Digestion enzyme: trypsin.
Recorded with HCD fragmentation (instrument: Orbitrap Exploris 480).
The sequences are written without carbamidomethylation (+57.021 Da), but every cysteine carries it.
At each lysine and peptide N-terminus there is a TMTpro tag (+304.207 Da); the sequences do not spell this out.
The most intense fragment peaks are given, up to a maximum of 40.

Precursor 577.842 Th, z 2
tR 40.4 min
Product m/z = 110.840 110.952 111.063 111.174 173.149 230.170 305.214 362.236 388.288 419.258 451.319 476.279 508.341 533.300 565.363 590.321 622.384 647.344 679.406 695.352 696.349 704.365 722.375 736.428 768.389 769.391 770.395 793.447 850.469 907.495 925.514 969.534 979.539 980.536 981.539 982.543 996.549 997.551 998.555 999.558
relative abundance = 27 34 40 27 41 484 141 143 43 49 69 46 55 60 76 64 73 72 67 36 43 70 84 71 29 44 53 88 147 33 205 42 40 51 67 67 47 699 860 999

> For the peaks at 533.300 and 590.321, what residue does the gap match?
Spacing 57.021 -> glycine (G), residue mass 57.021.

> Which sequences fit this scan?
GGGGGGGK (0.99)

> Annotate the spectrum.
tag ion 305.21; b1 362.24; b2 419.26; y1 451.32; b3 476.28; y2 508.34; b4 533.30; y3 565.36; b5 590.32; y4 622.38; b6 647.34; y5 679.41; b7 704.37; y6 736.43; y7 793.45

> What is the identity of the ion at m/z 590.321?
The peak at m/z 590.321 is b5: the first 5 residues (GGGGG), charge 1+.

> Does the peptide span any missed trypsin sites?
It has none.

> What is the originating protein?
RUN domain-containing protein 3B (RUNDC3B, Q96NL0), residues 14 to 21; it is shared, with other genes numbering 5.